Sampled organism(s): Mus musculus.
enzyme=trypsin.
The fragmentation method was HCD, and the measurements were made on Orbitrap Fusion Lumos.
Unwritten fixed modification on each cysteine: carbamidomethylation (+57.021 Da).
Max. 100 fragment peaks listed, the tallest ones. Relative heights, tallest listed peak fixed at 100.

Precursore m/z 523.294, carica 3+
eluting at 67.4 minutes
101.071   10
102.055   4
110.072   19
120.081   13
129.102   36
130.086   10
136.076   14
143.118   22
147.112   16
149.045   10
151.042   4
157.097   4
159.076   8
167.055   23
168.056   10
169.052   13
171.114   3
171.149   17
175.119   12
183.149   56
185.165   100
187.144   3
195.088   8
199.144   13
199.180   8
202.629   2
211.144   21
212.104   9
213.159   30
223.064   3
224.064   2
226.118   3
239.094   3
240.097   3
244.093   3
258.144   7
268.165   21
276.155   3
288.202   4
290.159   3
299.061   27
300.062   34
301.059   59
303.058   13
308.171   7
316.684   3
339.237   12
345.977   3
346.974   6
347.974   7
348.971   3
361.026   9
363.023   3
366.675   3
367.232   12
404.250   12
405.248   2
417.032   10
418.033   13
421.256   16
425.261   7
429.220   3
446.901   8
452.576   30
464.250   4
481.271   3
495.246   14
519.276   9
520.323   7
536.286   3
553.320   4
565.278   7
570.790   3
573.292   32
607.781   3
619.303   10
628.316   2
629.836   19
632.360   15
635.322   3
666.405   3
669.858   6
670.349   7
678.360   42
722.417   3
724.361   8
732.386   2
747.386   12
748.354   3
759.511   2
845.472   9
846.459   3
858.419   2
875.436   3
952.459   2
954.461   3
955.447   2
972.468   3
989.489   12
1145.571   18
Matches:
1) LVPLGVNQDLDKEK | secure
Modified residues: none; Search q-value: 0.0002; From protein: Peregrin (Brpf1, B2RRD7); Residues: 1160-1173; Protein's organism: Mus musculus; Observed mass: 1566.860 Da; Stretches of unproven order: L1-V2, G5-V6
Identified fragments: 101.071: imm. Q, 102.055: imm. E, 129.102: y1-18, 130.086: y1-17, 147.112: y1, 185.165: a2, 202.629: y3(2+), 213.159: b2, 258.144: y2-18, 268.165: PLG internal, 276.155: y2, 308.171: y5-17(2+), 316.684: y5(2+), 367.232: VPLG internal, 404.250: y3, 429.220: y7-18(2+), 452.576: y12(3+), 495.246: y8(2+), 519.276: y4, 573.292: y10(2+), 629.836: y11(2+), 632.360: y5, 678.360: y12(2+), 747.386: y6, 858.419: y7-17, 875.436: y7, 972.468: y8-17, 989.489: y8, 1145.571: y10